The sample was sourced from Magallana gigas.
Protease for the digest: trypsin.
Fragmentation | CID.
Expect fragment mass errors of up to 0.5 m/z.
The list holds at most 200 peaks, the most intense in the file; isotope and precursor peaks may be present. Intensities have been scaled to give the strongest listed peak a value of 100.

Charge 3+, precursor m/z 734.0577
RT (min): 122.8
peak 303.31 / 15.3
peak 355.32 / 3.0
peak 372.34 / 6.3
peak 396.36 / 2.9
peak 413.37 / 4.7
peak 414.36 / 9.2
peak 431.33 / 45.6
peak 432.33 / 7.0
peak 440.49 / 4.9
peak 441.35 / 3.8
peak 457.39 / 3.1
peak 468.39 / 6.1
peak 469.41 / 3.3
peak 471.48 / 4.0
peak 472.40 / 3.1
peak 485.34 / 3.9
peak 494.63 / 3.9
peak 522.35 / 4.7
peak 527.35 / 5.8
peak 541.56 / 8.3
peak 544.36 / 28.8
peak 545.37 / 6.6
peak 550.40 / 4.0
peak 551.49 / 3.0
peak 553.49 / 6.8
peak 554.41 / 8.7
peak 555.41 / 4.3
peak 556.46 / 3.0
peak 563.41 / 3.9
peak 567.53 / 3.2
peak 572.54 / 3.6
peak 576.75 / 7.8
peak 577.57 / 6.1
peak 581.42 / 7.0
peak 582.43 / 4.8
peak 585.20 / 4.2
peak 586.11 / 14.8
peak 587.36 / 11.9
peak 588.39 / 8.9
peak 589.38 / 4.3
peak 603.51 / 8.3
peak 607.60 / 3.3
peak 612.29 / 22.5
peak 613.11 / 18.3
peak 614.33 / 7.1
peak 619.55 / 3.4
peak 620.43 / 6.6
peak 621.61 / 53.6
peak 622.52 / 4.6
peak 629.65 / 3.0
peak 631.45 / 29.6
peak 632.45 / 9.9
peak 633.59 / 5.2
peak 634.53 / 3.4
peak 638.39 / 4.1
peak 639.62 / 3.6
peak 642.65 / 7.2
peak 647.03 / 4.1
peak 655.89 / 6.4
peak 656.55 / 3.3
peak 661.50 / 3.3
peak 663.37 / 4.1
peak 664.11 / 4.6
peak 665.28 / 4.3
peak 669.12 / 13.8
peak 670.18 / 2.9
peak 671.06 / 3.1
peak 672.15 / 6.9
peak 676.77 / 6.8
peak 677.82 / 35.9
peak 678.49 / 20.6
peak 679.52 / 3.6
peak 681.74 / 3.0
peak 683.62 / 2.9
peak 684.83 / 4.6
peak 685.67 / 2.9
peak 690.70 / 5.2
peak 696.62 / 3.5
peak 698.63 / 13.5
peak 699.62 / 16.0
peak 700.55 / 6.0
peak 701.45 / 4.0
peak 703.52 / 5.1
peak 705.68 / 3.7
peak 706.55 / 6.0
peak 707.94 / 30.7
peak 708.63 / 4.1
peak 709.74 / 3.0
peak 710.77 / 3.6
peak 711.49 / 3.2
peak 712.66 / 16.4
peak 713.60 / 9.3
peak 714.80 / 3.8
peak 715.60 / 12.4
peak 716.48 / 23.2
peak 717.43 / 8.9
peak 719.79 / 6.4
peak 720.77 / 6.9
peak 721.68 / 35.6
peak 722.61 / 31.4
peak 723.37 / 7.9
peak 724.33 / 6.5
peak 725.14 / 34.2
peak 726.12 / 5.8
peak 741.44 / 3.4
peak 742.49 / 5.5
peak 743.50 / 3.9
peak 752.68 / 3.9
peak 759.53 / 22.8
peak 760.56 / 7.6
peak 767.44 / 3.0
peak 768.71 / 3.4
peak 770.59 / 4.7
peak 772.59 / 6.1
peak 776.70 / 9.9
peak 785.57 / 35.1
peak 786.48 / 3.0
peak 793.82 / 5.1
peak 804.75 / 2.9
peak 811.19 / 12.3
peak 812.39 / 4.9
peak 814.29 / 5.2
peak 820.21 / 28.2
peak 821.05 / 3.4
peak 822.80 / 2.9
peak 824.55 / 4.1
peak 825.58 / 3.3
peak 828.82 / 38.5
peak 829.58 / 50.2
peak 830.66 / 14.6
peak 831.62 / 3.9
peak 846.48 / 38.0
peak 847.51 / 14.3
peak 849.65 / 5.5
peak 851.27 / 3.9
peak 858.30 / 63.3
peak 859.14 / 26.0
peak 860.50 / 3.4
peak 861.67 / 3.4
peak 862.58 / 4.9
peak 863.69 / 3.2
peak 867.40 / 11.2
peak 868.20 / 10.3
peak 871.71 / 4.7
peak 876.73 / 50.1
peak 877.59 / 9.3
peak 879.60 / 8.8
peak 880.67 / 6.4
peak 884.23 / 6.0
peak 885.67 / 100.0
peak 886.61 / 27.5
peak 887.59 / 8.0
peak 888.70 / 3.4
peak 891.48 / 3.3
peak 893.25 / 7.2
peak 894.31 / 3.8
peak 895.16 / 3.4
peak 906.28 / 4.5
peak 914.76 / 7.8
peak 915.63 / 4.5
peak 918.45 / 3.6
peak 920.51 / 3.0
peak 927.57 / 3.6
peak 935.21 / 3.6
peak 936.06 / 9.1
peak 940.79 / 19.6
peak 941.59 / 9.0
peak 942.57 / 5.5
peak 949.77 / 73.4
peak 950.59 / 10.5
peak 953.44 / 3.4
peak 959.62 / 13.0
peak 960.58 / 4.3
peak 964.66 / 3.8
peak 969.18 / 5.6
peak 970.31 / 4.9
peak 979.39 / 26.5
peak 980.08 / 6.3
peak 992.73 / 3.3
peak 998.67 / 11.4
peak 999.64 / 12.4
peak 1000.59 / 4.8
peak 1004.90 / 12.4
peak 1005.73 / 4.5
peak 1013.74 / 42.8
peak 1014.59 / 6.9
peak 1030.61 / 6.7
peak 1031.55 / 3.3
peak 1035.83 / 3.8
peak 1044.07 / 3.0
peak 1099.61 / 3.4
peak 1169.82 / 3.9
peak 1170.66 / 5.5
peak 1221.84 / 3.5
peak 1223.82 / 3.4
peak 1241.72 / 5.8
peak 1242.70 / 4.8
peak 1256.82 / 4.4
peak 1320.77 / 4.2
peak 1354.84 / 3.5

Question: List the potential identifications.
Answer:
1) SIRDLDQASLAAISQSLQQR - 99%

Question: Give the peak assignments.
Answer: b17(2+) = 885.67; b18(2+) = 949.77; b12(2+) = 621.61; b17-H2O(2+) = 876.73; y3 = 431.33; b19(2+) = 1013.74; b16(2+) = 828.82; y7 = 846.48; b13(2+) = 677.82; b14(2+) = 721.68; b15(2+) = 785.57; y5 = 631.45; y4 = 544.36; b16-H2O(2+) = 820.21; y6 = 759.53; b18-H2O(2+) = 940.79; b14-H2O(2+) = 712.66; y2 = 303.31; b11(2+) = 586.11; y7 13C = 847.51; b13-H2O(2+) = 669.12; y8 = 959.62; b15-H2O(2+) = 776.70; y5 13C = 632.45; b10-H2O(2+) = 541.56; y6 13C = 760.56; y3 13C = 432.33; y9 = 1030.61; y4 13C = 545.37; b12 = 1241.72; b11 = 1170.66; b12 13C = 1242.70; y8 13C = 960.58; b10 = 1099.61; y9 13C = 1031.55

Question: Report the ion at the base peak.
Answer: m/z 885.67, ion b17(2+), the first 17 residues (SIRDLDQASLAAISQSL), charge 2+.

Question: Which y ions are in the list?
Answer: y2, y3, y4, y5, y6, y7, y8 and y9.

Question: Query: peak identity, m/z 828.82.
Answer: The peak at m/z 828.82 is b16(2+): the first 16 residues (SIRDLDQASLAAISQS), charge 2+.

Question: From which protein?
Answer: Talin-1 (A0A8W8NQ89), residues 1657 to 1676; number of other genes with the same peptide: 6.